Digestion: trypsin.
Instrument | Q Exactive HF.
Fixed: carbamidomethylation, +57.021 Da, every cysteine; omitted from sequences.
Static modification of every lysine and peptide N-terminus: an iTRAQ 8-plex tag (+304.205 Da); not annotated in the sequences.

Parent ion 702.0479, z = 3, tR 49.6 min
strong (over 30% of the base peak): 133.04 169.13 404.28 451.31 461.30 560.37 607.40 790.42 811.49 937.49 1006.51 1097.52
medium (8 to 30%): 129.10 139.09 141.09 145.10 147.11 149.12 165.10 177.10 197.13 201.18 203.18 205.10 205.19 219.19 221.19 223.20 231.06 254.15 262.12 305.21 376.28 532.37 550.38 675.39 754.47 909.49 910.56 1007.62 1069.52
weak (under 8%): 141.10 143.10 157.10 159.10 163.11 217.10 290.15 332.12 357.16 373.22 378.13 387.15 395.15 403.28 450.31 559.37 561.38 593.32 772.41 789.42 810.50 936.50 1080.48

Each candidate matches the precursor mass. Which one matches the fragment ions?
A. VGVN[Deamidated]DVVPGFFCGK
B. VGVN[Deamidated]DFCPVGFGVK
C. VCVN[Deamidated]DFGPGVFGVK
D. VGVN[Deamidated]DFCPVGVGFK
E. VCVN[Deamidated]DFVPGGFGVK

Option B.

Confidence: firm, 99%
Marked peaks:
790.42,b5+
169.13,PV-CO internal
404.28,b1+
451.31,y1+
133.04,immonium C(cam)
560.37,b3+
811.49,y5+
607.40,y3+
937.49,b6+
1097.52,b7+
461.30,b2+
675.39,b4+
254.15,PVG internal
1069.52,a7+
197.13,PV internal
305.21,cleaved tag
532.37,a3+
550.38,y2+
754.47,y4+
177.10,GF-CO internal
129.10,GV-CO internal
1007.62,y7+
909.49,a6+
376.28,a1+
262.12,GFG internal
205.10,GF internal
231.06,N[Deamidated]D internal
910.56,y6+
157.10,GV internal
357.16,CPV internal
772.41,b5-H2O+
378.13,N[Deamidated]DF internal
1080.48,b7-NH3+